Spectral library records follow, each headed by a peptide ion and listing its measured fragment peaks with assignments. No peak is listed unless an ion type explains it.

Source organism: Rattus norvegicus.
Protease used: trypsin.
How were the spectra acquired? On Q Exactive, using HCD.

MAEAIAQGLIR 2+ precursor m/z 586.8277
175.090 / 57 [a2]
175.118 / 36 [y1]
203.085 / 56 [b2]
272.125 / 21 [internal AEA]
332.127 / 43 [b3]
403.162 / 36 [b4]
458.309 / 25 [y4]
657.404 / 100 [y6]
770.488 / 60 [y7]
841.526 / 56 [y8]
970.567 / 49 [y9]
1041.609 / 21 [y10]
Confidence in the match: 0.99

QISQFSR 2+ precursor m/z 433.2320
158.093 / 37 [y1-NH3]
175.119 / 58 [y1]
198.088 / 7 [internal SQ-H2O]
214.155 / 33 [a2]
216.098 / 29 [internal SQ]
224.140 / 10 [b2-H2O]
225.123 / 7 [b2-NH3]
262.151 / 21 [y2]
312.157 / 9 [b3-NH3]
409.219 / 41 [y3]
424.224 / 16 [prec-H2O^2]
520.254 / 13 [y4-NH3]
537.277 / 16 [y4]
607.284 / 8 [y5-NH3]
624.308 / 100 [y5]
737.392 / 9 [y6]
Confidence in the match: 0.99

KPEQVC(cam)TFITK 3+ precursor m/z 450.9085
147.113 / 100 [y1]
226.155 / 32 [b2]
248.160 / 82 [y2]
355.160 / 28 [internal PEQ]
361.245 / 46 [y3]
466.230 / 55 [b4-NH3]
483.256 / 55 [b4]
508.310 / 30 [y4]
582.318 / 56 [b5]
609.356 / 67 [y5]
769.387 / 35 [y6]
Confidence in the match: 0.99

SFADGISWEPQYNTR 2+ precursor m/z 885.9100
175.119 / 14 [y1]
201.123 / 9 [internal IS]
207.113 / 38 [a2]
226.119 / 9 [internal PQ]
235.107 / 30 [b2]
244.093 / 10 [internal ADG]
258.144 / 8 [internal GIS]
306.145 / 11 [b3]
460.182 / 13 [b5-H2O]
478.196 / 12 [b5]
778.383 / 97 [y6]
907.436 / 30 [y7]
1093.502 / 37 [y8]
1180.534 / 100 [y9]
1350.634 / 16 [y11]
1465.680 / 13 [y12]
1536.719 / 8 [y13]
Confidence in the match: 0.99